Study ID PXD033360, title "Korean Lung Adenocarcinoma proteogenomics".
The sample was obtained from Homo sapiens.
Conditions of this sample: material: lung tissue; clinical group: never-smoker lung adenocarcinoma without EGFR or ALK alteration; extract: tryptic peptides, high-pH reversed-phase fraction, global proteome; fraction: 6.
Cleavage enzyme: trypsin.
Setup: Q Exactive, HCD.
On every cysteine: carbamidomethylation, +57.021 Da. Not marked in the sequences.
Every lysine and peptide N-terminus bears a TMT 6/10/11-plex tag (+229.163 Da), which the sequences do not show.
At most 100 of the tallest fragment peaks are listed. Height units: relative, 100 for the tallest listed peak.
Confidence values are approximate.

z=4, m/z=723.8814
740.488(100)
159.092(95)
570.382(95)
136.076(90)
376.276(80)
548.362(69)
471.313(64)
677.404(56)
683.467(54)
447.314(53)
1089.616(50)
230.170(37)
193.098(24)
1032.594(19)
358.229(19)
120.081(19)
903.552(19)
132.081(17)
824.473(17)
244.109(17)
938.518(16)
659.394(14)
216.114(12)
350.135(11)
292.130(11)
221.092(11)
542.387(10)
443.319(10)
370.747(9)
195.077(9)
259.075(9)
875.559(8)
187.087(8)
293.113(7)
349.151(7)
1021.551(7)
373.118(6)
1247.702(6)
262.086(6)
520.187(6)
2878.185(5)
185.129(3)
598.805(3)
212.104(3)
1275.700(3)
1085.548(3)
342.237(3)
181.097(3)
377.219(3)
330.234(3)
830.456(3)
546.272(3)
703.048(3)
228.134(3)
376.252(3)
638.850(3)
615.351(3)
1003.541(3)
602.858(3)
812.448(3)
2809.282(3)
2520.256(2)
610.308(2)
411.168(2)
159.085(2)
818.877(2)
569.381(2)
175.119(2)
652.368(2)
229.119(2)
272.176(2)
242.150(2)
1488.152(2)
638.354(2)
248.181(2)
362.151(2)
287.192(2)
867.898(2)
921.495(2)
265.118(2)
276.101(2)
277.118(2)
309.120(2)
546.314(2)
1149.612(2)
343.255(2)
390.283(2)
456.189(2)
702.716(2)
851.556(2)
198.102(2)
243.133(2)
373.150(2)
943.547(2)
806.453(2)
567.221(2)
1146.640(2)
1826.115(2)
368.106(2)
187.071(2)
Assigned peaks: y1 = 376.28; y2 = 447.31; y3 = 548.36; y4 = 677.40; y5 = 824.47; y6 = 938.52; y7 = 1085.55; b1 = 287.19; b2 = 358.23; b3 = 471.31; b4 = 570.38; b5 = 683.47; b6 = 740.49; b7 = 903.55; b8 = 1032.59; b9 = 1089.62; b10 = 1275.70; y4-H2O = 659.39; y6-NH3 = 921.50; y7-CH4SO = 1021.55; y8-CH4SO = 1149.61; a2 = 330.23; a3 = 443.32; a4 = 542.39; a7 = 875.56; a10 = 1247.70; internal AL = 185.13; internal EG = 187.07; internal GY-CO = 193.10; internal GW-CO = 216.11; internal GY = 221.09; internal LAG = 242.15; internal GW = 244.11; internal M[+15.9949]N = 262.09; internal YE-CO = 265.12; internal QM[+15.9949] = 276.10; internal FE = 277.12; internal YQ = 292.13; internal YE = 293.11; internal GYQ = 349.15; internal GYE = 350.14; internal EGW = 373.15; imm(F) = 120.08; imm(Y) = 136.08; imm(W) = 159.09; tag ion = 230.17
Potential peptides: {"GALVLGYEGWLAGYQM[+15.9949]NFETAK": 0.99}
Modified residues: oxidation on M16; Chemical formula: C128[13C]8H204N28[15N]2O37S; Theoretical neutral mass: 2891.4933 Da; Taxon: Homo sapiens; Precursor neutral mass: 2891.496 Da